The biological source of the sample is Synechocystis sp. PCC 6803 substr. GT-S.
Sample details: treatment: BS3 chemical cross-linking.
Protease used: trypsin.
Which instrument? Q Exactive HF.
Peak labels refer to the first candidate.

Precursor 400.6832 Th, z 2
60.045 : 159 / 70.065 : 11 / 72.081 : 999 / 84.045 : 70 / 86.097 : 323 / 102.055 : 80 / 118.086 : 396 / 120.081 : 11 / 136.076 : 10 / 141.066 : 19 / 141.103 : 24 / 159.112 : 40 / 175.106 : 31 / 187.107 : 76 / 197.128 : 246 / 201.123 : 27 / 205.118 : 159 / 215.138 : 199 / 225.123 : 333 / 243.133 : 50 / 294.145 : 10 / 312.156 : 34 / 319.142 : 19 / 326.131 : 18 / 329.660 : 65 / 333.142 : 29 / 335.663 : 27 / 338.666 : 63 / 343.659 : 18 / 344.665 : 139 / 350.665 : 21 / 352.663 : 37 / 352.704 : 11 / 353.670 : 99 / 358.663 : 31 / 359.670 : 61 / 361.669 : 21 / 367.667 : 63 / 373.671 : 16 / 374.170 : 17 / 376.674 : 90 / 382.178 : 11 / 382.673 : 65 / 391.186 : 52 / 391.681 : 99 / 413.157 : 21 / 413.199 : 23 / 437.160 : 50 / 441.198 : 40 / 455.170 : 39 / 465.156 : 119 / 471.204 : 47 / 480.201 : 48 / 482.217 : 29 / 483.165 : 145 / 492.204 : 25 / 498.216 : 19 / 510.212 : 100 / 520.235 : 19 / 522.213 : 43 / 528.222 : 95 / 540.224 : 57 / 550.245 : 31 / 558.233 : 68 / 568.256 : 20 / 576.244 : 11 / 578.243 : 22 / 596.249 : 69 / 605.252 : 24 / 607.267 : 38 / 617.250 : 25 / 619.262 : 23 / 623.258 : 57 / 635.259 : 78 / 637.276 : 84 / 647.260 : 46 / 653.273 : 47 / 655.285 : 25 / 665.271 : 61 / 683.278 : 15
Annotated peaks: y(1) = 118.086; y(2) = 205.118; y(4) = 471.204; y(5) = 558.233; b(2) = 243.133; b(4) = 483.165; b(5) = 596.249; b(6) = 683.278; y(2)-H2O = 187.107; y(5)-H2O = 540.224; b(2)-H2O = 225.123; b(3)-H2O = 312.156; b(4)-H2O = 465.156; b(5)-H2O = 578.243; b(6)-H2O = 665.271; a(1) = 102.055; a(2) = 215.138; a(4) = 455.170; a(5) = 568.256; a(6) = 655.285; precursor-H2O(2+) = 391.681; internal LS = 201.123; S immonium = 60.045; V immonium = 72.081; E-H2O immonium = 84.045; L/I immonium = 86.097
Call: ELSELSV plus an aluminium ion in place of three protons (+23.958 Da), site not determined
Assignment confidence: highly likely, 90%
Protein: Allophycocyanin subunit beta-18 (apcF, P74551) | Observed mass: 799.352 Da